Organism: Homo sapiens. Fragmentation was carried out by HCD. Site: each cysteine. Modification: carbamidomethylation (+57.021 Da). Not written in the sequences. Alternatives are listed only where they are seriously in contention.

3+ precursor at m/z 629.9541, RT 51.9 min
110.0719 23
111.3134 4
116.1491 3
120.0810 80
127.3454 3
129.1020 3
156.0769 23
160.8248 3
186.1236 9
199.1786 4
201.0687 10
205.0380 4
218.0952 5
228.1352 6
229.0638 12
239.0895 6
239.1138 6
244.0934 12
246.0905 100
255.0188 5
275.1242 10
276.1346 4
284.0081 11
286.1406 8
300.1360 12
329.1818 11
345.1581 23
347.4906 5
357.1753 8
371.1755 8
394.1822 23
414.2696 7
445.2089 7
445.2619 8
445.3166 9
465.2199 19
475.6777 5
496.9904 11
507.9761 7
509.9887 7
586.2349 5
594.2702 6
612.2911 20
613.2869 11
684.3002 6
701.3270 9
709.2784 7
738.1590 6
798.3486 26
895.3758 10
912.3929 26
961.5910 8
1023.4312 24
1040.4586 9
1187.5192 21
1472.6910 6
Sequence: MNVAGDLFQNGEFATHH [high]
Mass error: +1.8 ppm | Source protein: Zinc finger MYM-type protein 5 (ZMYM5, Q9UJ78) | Residues: 177-193 | Taxon: Homo sapiens
Ions assigned: 110.0719: immonium H, 120.0810: immonium F, 156.0769: y1, 218.0952: a2, 228.1352: internal VAG, 229.0638: b2-NH3, 239.1138: internal TH, 244.0934: internal AGD, 246.0905: b2, 275.1242: y2-H2O, 276.1346: internal FQ, 286.1406: internal GDL, 345.1581: b3, 357.1753: internal AGDL, 394.1822: y3, 465.2199: y4, 594.2702: y10++, 612.2911: y5, 684.3002: b7-NH3, 701.3270: b7, 798.3486: y7, 895.3758: y8-NH3, 912.3929: y8, 1023.4312: y9-NH3, 1040.4586: y9, 1187.5192: y10